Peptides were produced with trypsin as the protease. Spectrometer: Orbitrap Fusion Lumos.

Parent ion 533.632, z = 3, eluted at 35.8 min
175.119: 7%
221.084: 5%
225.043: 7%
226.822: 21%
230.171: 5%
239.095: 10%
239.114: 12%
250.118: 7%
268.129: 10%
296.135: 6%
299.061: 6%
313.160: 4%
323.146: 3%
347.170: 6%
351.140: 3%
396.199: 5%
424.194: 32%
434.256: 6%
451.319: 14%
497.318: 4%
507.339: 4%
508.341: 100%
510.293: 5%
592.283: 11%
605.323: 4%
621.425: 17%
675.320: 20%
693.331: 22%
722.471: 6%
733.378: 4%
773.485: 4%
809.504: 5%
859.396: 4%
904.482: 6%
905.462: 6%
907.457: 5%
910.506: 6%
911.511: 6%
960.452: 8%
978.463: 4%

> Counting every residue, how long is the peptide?
The peptide has 13 residues.

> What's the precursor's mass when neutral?
1597.874 Da; that is (m/z − 1.00728) times 3.

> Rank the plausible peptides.
THGQPATPSTIGK[TMTpro] (confidence 0.99)

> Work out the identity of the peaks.
b2 = 239.114, b3 = 296.135, int(HGQ) = 323.146, b7²⁺ = 347.170, a4 = 396.199, b4 = 424.194, y1 = 451.319, y2 = 508.341, b6 = 592.283, y3 = 621.425, b7-H2O = 675.320, b7 = 693.331, y4 = 722.471, y5 = 809.504, b10-H2O = 960.452, b10 = 978.463

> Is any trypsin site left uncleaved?
There are none.

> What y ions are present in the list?
y1, y2, y3, y4 and y5.

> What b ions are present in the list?
b2, b3, b4, b6, b7 and b10.